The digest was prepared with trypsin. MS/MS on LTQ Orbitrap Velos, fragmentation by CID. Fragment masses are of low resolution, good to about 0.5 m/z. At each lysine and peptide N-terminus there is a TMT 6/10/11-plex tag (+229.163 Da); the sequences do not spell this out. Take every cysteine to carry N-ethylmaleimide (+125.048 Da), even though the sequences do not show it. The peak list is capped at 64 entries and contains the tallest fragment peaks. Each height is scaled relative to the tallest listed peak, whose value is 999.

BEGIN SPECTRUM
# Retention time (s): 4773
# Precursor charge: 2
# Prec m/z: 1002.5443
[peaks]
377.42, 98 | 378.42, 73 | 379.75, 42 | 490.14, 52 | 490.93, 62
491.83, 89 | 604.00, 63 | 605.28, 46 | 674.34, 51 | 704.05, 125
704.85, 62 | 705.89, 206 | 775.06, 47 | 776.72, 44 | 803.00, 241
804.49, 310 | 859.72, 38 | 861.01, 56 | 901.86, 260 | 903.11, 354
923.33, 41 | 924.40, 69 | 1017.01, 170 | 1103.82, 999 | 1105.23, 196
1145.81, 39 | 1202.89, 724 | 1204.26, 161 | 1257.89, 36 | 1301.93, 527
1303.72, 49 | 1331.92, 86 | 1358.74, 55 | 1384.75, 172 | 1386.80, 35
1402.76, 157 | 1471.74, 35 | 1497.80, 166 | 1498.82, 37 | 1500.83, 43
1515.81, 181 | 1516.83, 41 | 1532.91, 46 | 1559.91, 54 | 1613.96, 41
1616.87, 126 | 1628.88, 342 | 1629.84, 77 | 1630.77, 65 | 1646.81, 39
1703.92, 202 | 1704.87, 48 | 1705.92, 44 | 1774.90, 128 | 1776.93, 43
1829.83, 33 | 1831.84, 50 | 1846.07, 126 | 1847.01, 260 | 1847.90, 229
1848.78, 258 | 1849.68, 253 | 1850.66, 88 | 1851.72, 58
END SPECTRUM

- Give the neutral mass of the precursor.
  Subtract 1.00728 from the m/z and multiply the result by 2: 2003.074 Da.

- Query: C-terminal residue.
  Lysine, symbol K.

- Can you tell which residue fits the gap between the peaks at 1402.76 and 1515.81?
  Between the peaks lies a gap of 113.05, matching leucine or isoleucine (L/I), for which the residue mass is 113.08.

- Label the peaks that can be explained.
  y5 = 803.00 | y6 +V = 901.86 | y7 +D = 1017.01 | y8 +E = 1145.81 | y9 +G = 1202.89 | y10 +E = 1331.92 | y11 +C = 1559.91 | y12 +G = 1616.87 | y13 +S = 1703.92 | b6 = 859.72 | b8 +ED = 1103.82 | b10 +VV = 1301.93 | b11 +T = 1402.76 | b12 +L = 1515.81 | b13 +L = 1628.88 | b11-H2O = 1384.75 | b12-H2O = 1497.80 | b12-H2O 13C = 1498.82 | b12 13C = 1516.83 | b13 13C = 1629.84 | y13 13C = 1704.87

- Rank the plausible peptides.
  ASGCEGEDVVTLLK (near certain, 99%)